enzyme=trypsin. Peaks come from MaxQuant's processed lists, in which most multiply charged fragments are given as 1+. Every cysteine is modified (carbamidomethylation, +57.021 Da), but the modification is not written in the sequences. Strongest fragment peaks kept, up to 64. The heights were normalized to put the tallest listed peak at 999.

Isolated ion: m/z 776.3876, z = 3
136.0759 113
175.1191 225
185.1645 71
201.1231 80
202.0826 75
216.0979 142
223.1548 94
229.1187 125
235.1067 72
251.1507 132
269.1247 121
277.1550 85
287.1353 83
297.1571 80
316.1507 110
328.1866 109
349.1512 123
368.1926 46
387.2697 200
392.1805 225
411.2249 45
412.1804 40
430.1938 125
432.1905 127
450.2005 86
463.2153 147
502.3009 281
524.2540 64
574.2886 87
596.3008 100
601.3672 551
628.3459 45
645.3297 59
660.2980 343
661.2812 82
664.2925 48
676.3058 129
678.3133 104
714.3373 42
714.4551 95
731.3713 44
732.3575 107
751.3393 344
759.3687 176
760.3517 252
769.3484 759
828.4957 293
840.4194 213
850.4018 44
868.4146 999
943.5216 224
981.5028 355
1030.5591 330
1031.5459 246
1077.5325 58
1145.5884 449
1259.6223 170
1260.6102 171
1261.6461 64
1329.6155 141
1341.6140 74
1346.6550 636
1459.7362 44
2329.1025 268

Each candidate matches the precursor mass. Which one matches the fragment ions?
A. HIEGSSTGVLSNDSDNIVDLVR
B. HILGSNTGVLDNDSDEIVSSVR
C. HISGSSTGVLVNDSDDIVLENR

Pick A, HIEGSSTGVLSNDSDNIVDLVR.

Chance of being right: 0.99
Assigned peaks: 175.12 = y1; 387.27 = y3; 502.30 = y4; 601.37 = y5; 714.46 = y6; 828.50 = y7; 943.52 = y8; 1030.56 = y9; 1145.59 = y10; 1259.62 = y11; 1346.66 = y12; 1459.74 = y13; 251.15 = b2; 769.35 = b8; 868.41 = b9; 981.50 = b10; 1329.62 = y12-NH3; 751.34 = b8-H2O; 850.40 = b9-H2O; 223.15 = a2; 840.42 = a9; 201.12 = LS internal; 202.08 = SN internal; 229.12 = DL internal; 328.19 = IVD internal; 430.19 = LSND internal